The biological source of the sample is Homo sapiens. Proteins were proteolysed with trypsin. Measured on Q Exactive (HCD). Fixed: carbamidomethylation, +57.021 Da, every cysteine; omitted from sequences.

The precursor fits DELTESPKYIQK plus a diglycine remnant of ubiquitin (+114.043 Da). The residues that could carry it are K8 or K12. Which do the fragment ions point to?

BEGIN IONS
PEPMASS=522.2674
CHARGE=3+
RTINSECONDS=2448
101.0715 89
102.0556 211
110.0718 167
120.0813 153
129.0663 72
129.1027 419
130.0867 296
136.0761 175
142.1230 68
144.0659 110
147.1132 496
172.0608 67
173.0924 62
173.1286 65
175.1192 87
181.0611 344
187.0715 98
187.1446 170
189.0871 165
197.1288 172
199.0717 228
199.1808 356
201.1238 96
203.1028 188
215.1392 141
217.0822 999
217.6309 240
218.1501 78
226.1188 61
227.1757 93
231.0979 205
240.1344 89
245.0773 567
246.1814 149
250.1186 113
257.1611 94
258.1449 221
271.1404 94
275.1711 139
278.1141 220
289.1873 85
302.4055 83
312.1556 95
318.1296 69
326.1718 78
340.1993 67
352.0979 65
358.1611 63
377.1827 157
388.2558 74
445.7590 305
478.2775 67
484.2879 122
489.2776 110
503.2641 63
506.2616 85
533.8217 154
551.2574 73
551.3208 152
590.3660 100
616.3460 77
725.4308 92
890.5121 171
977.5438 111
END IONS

The ion evidence from y1 at 147.1132, y2 at 275.1711 and y4 at 551.3208 matches a modified K8 and not a modification on K12. Answer: K8 (DELTESPK[+114.0429]YIQK).

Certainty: 0.99
Fragment matches:
ion	m/z
a2	217.0822
b2	245.0773
y1	147.1132
y1-H2O	129.1027
y6++	445.7590
y1-NH3	130.0867
y2-NH3	258.1449
E immonium	102.0556
Y immonium	136.0761
y6	890.5121
y4	551.3208
y2	275.1711
y7	977.5438
y7++	489.2776
y2-H2O	257.1611
Q immonium	101.0715
internal-PK[+114.0429]YI	616.3460
y3	388.2558
internal-TES	318.1296
internal-PK[+114.0429]Y	503.2641
b3	358.1611